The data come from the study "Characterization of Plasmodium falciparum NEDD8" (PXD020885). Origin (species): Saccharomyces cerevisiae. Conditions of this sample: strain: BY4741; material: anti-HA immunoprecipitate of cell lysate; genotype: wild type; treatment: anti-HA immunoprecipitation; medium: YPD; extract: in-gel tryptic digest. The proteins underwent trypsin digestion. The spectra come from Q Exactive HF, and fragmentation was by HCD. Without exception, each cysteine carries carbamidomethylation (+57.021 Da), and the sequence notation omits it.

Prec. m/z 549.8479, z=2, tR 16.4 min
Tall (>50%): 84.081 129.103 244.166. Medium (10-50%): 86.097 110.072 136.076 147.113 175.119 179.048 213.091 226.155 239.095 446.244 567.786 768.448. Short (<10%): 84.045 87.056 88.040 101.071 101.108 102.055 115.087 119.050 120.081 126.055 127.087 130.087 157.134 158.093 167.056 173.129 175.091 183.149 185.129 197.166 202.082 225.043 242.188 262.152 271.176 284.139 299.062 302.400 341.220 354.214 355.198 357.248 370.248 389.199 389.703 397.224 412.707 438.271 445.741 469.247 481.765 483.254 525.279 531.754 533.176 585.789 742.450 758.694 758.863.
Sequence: KLQTISALPK (prob. 99%)
Modifications: none; Calculated monoisotopic mass: 1097.6808 Da; Intensity explained: 49%; Backbone bonds with an ion: 5 of 9; Taxon: Saccharomyces cerevisiae; Measured neutral mass: 1097.681 Da; Order not shown by the fragments: K1-L2, T4-A7
Identified fragments:
m/z 129.103: y(1)-18
m/z 84.081: immonium K-17
m/z 244.166: y(2)
m/z 86.097: immonium L/I
m/z 147.113: y(1)
m/z 226.155: y(2)-18
m/z 101.108: a(1)
m/z 130.087: y(1)-17
m/z 84.045: immonium Q-17
m/z 357.248: y(3)
m/z 101.071: immonium Q
m/z 742.450: b(7)
m/z 370.248: b(3)
m/z 242.188: b(2)